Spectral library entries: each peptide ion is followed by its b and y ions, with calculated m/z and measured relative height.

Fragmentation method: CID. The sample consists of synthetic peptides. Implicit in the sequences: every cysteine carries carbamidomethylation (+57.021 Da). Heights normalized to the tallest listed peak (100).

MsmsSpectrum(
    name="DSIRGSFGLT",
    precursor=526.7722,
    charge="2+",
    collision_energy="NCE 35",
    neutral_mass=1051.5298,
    moz=[203.0663, 233.1496, 265.1401, 290.1711, 316.1503, 369.2007, 382.1903, 410.7010, 425.7427, 437.2395, 467.2431, 469.2587, 472.2514, 581.2930, 616.3049, 737.3940, 763.3734, 820.3948, 850.4781, 933.4789, 937.5101],
    rel_int=[0.9, 1.5, 0.1, 1.7, 0.7, 0.1, 0.4, 1.1, 1.7, 5.3, 100.0, 1.6, 5.6, 3.9, 5.5, 4.3, 10.7, 10.3, 1.0, 36.7, 0.2],
    ann=["b2", "y2", "b5++", "y3", "b3", "y7++", "b7++", "b8++", "y8++", "y4", "b9++", "y9++", "b4", "y6", "b6", "y7", "b7", "b8", "y8", "b9", "y9"]
)

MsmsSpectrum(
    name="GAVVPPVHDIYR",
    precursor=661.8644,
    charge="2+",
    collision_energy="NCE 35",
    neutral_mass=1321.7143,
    moz=[228.1343, 327.2027, 338.1823, 379.2214, 401.7140, 424.2554, 450.2403, 451.2664, 493.2769, 498.7667, 521.3082, 548.3009, 566.2933, 597.8351, 620.3766, 633.3537, 703.3522, 757.4355, 802.4206, 872.4625, 899.4734, 985.5466, 996.5261, 1095.5946, 1148.6099],
    rel_int=[8.2, 6.2, 0.4, 0.1, 0.5, 0.8, 1.7, 1.7, 0.1, 100.0, 0.1, 8.4, 1.1, 1.5, 1.2, 1.7, 2.1, 0.7, 0.4, 1.1, 5.4, 0.4, 68.7, 1.7, 0.3],
    ann=["b3", "b4", "y2", "b8++", "y6++", "b5", "y7++", "y3", "b10++", "y8++", "b6", "y9++", "y4", "y10++", "b7", "y11++", "y5", "b8", "y6", "b9", "y7", "b10", "y8", "y9", "b11"]
)

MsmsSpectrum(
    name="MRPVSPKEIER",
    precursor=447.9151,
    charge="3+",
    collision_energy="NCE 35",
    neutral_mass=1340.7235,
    moz=[152.5844, 175.1190, 193.1045, 209.1264, 242.6387, 286.1547, 288.1489, 304.1616, 334.6811, 337.6952, 385.2016, 386.2216, 398.7285, 417.2456, 429.7376, 463.2498, 479.2718, 484.2701, 519.7919, 546.2882, 571.3021, 584.3132, 668.3549, 674.3832, 771.4359, 796.4498, 858.4680, 925.4924, 957.5364, 1038.5764, 1054.5891],
    rel_int=[0.1, 19.4, 0.1, 1.3, 0.3, 6.6, 16.1, 8.5, 14.3, 5.9, 2.0, 36.5, 6.3, 40.9, 18.4, 12.4, 2.1, 20.1, 8.0, 100.0, 80.7, 9.9, 2.7, 17.9, 7.5, 5.1, 2.0, 0.9, 0.2, 0.1, 0.4],
    ann=["y2++", "y1", "b3++", "y3++", "b4++", "b5++", "b2", "y2", "b6++", "y5++", "b3", "y6++", "b7++", "y3", "y7++", "b8++", "y8++", "b4", "b9++", "y4", "b5", "b10++", "b6", "y5", "y6", "b7", "y7", "b8", "y8", "b9", "y9"]
)

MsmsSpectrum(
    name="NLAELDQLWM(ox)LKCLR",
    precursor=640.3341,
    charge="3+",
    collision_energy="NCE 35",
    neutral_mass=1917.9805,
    moz=[228.1343, 288.2030, 288.6679, 299.1714, 345.2100, 418.7277, 428.2140, 448.2337, 511.7673, 541.2980, 568.3094, 576.3286, 632.3387, 656.3250, 689.8521, 736.3843, 746.3942, 784.3835, 810.9155, 816.3997, 836.4481, 846.4340, 872.9417, 897.4677, 902.9761, 1022.5274, 1083.5470, 1135.6115, 1230.5823, 1343.6664, 1744.8761],
    rel_int=[5.4, 0.3, 0.3, 3.6, 0.4, 3.9, 2.7, 0.9, 4.6, 2.4, 2.6, 1.5, 4.1, 0.9, 14.6, 0.8, 20.4, 0.9, 43.1, 0.7, 0.5, 100.0, 0.6, 1.2, 0.9, 0.1, 0.8, 0.1, 0.1, 0.1, 0.1],
    ann=["b2", "y2", "y4++", "b3", "y5++", "y6++", "b4", "y3", "y7++", "b5", "y8++", "y4", "y9++", "b6", "y10++", "b12++", "y11++", "b7", "y12++", "b13++", "y6", "y13++", "b14++", "b8", "y14++", "y7", "b9", "y8", "b10", "b11", "b14"]
)

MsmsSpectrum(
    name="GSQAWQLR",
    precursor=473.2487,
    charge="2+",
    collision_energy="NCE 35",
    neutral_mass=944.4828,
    moz=[145.0608, 175.1190, 273.1194, 288.2030, 301.6741, 337.1927, 344.1565, 401.2219, 416.2616, 444.7379, 530.2358, 602.3409, 658.2944, 673.3780, 771.3784, 801.4366, 888.4686],
    rel_int=[0.8, 14.5, 17.1, 34.7, 1.6, 1.1, 52.2, 54.8, 52.9, 18.9, 27.2, 100.0, 19.0, 95.9, 18.9, 5.9, 0.1],
    ann=["b2", "y1", "b3", "y2", "y4++", "y5++", "b4", "y6++", "y3", "y7++", "b5", "y4", "b6", "y5", "b7", "y6", "y7"]
)